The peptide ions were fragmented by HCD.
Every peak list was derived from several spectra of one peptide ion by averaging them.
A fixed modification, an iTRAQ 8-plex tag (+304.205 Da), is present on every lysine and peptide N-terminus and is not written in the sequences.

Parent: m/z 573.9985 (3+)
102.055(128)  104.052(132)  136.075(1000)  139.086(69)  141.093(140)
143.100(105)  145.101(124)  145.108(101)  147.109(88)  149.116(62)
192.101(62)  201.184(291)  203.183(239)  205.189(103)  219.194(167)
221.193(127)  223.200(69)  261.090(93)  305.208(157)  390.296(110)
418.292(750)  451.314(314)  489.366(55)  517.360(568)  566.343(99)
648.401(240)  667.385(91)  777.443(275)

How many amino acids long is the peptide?
9 residues long.

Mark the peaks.
Imm-E	102.055
Imm-M	104.052
Imm-Y	136.075
internal-ME	261.090
intact tag	305.208
a1	390.296
b1	418.292
y1	451.314
a2	489.366
b2	517.360
y2	566.343
b3	648.401
y3	667.385
b4	777.443

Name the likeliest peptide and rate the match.
IVMELYTDK
Confidence: very high

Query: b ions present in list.
b1, b2, b3 and b4.

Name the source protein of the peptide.
Peptidyl-prolyl cis-trans isomerase CYP19-2 (CYP19-2, Q9SKQ0), residues 21 to 29; it is shared, with other genes numbering 1.

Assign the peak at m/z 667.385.
The ion y3 accounts for m/z 667.385: the last 3 residues (TDK), charge 1+.